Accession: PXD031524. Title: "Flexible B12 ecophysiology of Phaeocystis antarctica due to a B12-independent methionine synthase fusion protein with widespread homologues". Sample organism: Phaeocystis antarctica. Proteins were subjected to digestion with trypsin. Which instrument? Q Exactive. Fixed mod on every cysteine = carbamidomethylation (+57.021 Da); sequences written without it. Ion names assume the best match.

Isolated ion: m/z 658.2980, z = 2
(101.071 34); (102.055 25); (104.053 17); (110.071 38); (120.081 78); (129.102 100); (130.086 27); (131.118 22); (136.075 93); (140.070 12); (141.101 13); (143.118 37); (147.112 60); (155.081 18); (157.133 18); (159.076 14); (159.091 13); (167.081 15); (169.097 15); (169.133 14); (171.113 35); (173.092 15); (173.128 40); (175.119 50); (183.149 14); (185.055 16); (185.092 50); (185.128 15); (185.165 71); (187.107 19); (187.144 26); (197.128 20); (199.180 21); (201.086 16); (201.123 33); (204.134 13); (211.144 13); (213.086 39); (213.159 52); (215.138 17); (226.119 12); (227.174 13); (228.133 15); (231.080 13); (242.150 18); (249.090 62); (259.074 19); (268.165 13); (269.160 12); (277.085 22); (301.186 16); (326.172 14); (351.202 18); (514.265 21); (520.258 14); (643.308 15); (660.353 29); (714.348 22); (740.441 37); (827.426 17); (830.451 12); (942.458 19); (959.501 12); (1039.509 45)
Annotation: 102.055 (Imm-E), 104.053 (Imm-M), 120.081 (Imm-F), 129.102 (y1-H2O), 130.086 (y1-NH3), 136.075 (Imm-Y), 147.112 (y1), 213.086 (b2-CH4SO), 249.090 (a2), 259.074 (b2-H2O), 277.085 (b2), 326.172 (internal PDI), 351.202 (y3), 514.265 (y4), 520.258 (y9++), 643.308 (y5), 714.348 (y6), 827.426 (y7), 942.458 (y8), 1039.509 (y9)
Sequence: M[+15.9949]EPDIAEYGFK, probability 0.99
Modifications: oxidation on M1 | Calculated mass: 1314.5802 Da | Source protein: NAD-dependent epimerase/dehydratase domain-containing protein (PANT1444_LOCUS6336, A0A7S0ECJ3) | Location: 246-256 | Residues the ladder does not order: M1-E2, G9-F10